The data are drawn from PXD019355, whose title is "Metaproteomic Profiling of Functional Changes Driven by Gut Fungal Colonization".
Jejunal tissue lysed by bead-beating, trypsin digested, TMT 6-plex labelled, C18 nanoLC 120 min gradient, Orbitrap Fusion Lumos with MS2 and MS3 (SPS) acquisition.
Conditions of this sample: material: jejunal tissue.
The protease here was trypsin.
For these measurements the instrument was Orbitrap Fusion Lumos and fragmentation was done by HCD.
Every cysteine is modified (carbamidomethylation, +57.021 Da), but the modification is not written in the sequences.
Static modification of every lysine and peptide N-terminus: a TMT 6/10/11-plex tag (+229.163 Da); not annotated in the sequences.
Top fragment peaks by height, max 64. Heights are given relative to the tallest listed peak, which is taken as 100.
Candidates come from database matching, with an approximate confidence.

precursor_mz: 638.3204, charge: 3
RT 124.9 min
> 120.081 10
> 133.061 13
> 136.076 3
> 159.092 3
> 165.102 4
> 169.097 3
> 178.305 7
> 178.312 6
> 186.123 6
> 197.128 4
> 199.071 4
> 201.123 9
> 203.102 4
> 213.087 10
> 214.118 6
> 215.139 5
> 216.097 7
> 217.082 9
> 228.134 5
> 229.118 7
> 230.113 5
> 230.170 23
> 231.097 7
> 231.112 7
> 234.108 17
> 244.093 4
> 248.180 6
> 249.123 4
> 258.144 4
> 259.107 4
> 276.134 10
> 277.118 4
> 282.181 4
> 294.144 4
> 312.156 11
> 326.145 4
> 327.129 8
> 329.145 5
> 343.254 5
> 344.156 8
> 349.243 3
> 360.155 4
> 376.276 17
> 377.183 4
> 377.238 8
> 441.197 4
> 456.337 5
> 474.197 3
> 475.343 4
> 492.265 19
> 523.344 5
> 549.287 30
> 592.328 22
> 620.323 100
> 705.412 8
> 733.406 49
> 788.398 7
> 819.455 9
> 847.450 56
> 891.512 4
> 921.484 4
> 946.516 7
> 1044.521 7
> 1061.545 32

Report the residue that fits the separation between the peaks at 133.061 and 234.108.
The step is 101.047; threonine (T) has residue mass 101.048 and matches it.

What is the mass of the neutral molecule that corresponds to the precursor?
1911.939 Da [(m/z − 1.00728) × 3].

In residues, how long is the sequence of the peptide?
Residue count: 15.

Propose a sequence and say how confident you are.
FDGALNVDLTEFQTN
P(correct): 99%

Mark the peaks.
620.32,b4
847.45,b6
733.41,b5
1061.55,b8
549.29,b3
230.17,tag ion
592.33,a4
492.27,b2
234.11,y2
133.06,y1
276.13,internal-FQ
213.09,internal-TE-18
120.08,imm. F
217.08,y2-17
201.12,internal-DL-28
819.46,a6
377.24,b1
705.41,a5
344.16,y3-18
231.10,internal-TE
229.12,internal-DL
216.10,y2-18
946.52,b7
1044.52,b8-17
214.12,internal-NV
186.12,internal-NV-28
228.13,internal-LN
329.15,internal-NVD
230.11,internal-QT
215.14,internal-LT
197.13,internal-LT-18
249.12,internal-EF-28
277.12,internal-EF
203.10,internal-TE-28
259.11,internal-EF-18
377.18,internal-FQT
244.09,internal-DGA
349.24,a1

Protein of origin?
Tubulin alpha-1A chain (Tuba1a, P68369), residues 244 to 258 (not unique: other genes encoding it, 7).